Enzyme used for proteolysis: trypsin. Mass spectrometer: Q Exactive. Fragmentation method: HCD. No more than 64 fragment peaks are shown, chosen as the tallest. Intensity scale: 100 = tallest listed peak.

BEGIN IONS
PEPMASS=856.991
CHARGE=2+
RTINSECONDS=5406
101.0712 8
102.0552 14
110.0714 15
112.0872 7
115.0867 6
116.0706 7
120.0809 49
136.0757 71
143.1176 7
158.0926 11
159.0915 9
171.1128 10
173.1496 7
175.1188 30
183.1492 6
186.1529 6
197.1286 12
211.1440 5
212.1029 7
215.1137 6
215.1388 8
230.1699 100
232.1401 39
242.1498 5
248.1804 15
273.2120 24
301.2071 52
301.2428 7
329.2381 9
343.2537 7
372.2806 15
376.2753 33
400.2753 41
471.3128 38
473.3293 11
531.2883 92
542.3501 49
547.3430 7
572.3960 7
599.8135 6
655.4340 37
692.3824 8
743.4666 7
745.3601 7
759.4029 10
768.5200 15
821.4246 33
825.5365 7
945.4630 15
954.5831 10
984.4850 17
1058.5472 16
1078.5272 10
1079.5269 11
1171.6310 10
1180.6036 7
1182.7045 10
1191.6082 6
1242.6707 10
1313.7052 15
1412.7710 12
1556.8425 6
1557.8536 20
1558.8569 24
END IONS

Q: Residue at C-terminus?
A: Arginine (R)

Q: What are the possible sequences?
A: (tmt)-AVAAILGELDGLEGR
Posterior probability: 99%

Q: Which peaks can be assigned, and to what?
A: cleaved tag = 230.1699, y5 = 531.2883, b1 = 301.2071, b4 = 542.3501, b2 = 400.2753, y2 = 232.1401, b3 = 471.3128, b5 = 655.4340, y1 = 175.1188, a1 = 273.2120, y10 = 1058.5472, y13 = 1313.7052, a2 = 372.2806, y9 = 945.4630, b6 = 768.5200, E immonium = 102.0552, y14 = 1412.7710, y1-NH3 = 158.0926, y12 = 1242.6707, int(VA) = 171.1128, b8 = 954.5831, y11 = 1171.6310, y7 = 759.4029, int(VA-CO) = 143.1176, R-NH3 immonium = 112.0872, b7 = 825.5365, y2-NH3 = 215.1137, int(VAA) = 242.1498

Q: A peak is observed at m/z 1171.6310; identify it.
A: mz=1171.6310; ion=y11; description=the last 11 residues (ILGELDGLEGR), charge 1+

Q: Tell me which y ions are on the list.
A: y1, y2, y5, y7, y9, y10, y11, y12, y13 and y14.